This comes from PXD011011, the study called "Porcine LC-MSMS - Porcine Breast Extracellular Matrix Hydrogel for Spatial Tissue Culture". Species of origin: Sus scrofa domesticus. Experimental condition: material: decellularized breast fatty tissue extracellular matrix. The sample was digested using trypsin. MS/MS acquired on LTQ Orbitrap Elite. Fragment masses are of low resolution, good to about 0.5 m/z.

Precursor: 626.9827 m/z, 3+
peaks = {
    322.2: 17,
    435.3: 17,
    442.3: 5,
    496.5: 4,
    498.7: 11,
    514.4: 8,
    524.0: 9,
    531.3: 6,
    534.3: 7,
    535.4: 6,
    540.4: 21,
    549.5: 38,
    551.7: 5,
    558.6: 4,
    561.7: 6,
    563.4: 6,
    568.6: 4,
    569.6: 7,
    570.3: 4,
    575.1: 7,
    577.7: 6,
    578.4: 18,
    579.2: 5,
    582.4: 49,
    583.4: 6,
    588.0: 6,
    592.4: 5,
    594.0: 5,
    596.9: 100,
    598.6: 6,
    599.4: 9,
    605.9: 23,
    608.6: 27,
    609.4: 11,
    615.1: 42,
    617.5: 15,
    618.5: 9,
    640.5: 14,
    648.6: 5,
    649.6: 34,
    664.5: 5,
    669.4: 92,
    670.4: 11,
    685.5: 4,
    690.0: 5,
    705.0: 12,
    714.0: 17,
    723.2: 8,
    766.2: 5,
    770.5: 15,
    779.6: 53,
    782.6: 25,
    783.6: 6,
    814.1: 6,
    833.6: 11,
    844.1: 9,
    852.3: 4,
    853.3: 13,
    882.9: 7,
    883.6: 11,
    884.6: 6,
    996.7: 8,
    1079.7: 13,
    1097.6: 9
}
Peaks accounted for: 322.2 y2, 435.3 y3, 582.4 y4, 669.4 y5, 782.6 y6, 883.6 y7, 442.3 y7(2+), 524.0 y8(2+), 534.3 b5, 833.6 b8, 498.7 b9(2+), 1097.6 b10, 549.5 b10(2+), 605.9 b11(2+), 649.6 b12(2+), 723.2 b13(2+), 779.6 b14(2+), 853.3 b15(2+), 540.4 b10-H2O(2+), 596.9 b11-H2O(2+), 640.5 b12-H2O(2+), 714.0 b13-H2O(2+), 770.5 b14-H2O(2+), 844.1 b15-H2O(2+), 583.4 y4 isotope, 670.4 y5 isotope, 783.6 y6 isotope, 884.6 y7 isotope
Top candidate: HPEGLPSDYTISFLFR (very strong)
Modified residues: none | Theoretical neutral mass: 1877.9312 Da | Precursor error: -2.6 ppm | Intensity explained: 68% | Cleavages seen: 9 of 15 | Precursor neutral mass: 1877.926 Da | Stretches of unproven order: H1-L5, P6-D8